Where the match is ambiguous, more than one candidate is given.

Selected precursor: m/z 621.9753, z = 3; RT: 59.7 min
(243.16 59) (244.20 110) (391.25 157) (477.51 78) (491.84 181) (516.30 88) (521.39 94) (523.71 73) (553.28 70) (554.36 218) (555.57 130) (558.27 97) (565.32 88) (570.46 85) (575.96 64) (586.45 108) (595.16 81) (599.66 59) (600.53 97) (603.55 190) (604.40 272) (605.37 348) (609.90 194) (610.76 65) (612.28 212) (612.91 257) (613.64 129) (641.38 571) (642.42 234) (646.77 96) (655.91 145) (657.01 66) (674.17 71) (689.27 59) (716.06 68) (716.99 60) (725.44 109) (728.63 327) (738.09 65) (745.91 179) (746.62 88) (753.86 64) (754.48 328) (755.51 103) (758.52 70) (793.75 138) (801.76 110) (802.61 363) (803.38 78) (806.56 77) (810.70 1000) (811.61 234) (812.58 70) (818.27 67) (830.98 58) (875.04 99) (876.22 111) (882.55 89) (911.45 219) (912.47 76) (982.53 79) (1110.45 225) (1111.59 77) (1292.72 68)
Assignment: IFYETAGEAQLSYFPK
Probability correct: 99%
Elemental formula: C89H126N18O26; Explained intensity: 61%; Residues whose order the peaks leave open: Y3-E4, G7-E8, P15-K16
Peak assignments:
(243.16 59) [b2-H2O+] (244.20 110) [y2+] (391.25 157) [y3+] (477.51 78) [y8++] (491.84 181) [b9++] (516.30 88) [?] (521.39 94) [?] (523.71 73) [?] (553.28 70) [b4+] (554.36 218) [y4+] (555.57 130) [?] (558.27 97) [?] (565.32 88) [?] (570.46 85) [y10++] (575.96 64) [?] (586.45 108) [?] (595.16 81) [?] (599.66 59) [?] (600.53 97) [?] (603.55 190) [b11-H2O++] (604.40 272) [?] (605.37 348) [y11++] (609.90 194) [?] (610.76 65) [?] (612.28 212) [b11++] (612.91 257) [?] (613.64 129) [?] (641.38 571) [y5+] (642.42 234) [y5+ 13C] (646.77 96) [?] (655.91 145) [b12++] (657.01 66) [?] (674.17 71) [?] (689.27 59) [?] (716.06 68) [?] (716.99 60) [?] (725.44 109) [b6+] (728.63 327) [b13-H2O++] (738.09 65) [?] (745.91 179) [?] (746.62 88) [?] (753.86 64) [?] (754.48 328) [y6+] (755.51 103) [y6+ 13C] (758.52 70) [?] (793.75 138) [?] (801.76 110) [?] (802.61 363) [y14++] (803.38 78) [?] (806.56 77) [?] (810.70 1000) [b14++] (811.61 234) [?] (812.58 70) [?] (818.27 67) [?] (830.98 58) [?] (875.04 99) [?] (876.22 111) [y15++] (882.55 89) [y7+] (911.45 219) [b8+] (912.47 76) [b8+ 13C] (982.53 79) [b9+] (1110.45 225) [b10+] (1111.59 77) [b10+ 13C] (1292.72 68) [b12-H2O+]

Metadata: The sample: run type: fraction series; organism: Methanosaeta and Candidatus Velamenicoccus archaeovorus (enrichment culture); material: cells; medium: methanogenic medium with limonene as carbon source; fraction: gel slice 01. Protein digestion was performed with trypsin. Spectra were recorded on LTQ Orbitrap Velos using CID fragmentation. Fragment tolerance: 0.5 m/z.